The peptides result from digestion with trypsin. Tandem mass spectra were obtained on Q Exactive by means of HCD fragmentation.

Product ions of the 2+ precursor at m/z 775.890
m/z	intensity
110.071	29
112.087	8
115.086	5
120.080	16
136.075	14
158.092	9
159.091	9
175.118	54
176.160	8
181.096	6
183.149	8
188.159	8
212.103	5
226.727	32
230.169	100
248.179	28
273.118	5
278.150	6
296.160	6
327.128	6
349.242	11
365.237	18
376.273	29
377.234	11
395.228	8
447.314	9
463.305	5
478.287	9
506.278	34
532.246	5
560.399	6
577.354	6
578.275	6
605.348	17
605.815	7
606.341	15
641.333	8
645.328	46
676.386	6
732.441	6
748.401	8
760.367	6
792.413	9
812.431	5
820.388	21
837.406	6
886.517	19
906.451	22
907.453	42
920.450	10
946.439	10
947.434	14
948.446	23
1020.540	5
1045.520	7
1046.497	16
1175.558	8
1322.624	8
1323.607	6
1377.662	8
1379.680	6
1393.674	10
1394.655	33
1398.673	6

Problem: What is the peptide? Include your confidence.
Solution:
1. (tmt)-FEVWDLGGQDR: 99%

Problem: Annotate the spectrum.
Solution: imm. R-NH3 = 112.087, imm. F = 120.080, y1-NH3 = 158.092, imm. W = 159.091, y1 = 175.118, intact tag = 230.169, y2-NH3 = 273.118, a1 = 349.242, b1 = 377.234, a2 = 478.287, b2 = 506.278, y5 = 532.246, a3 = 577.354, b3 = 605.348, y6 = 645.328, y7 = 760.367, b5 = 906.451, y8 = 946.439

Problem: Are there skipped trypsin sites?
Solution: No missed sites.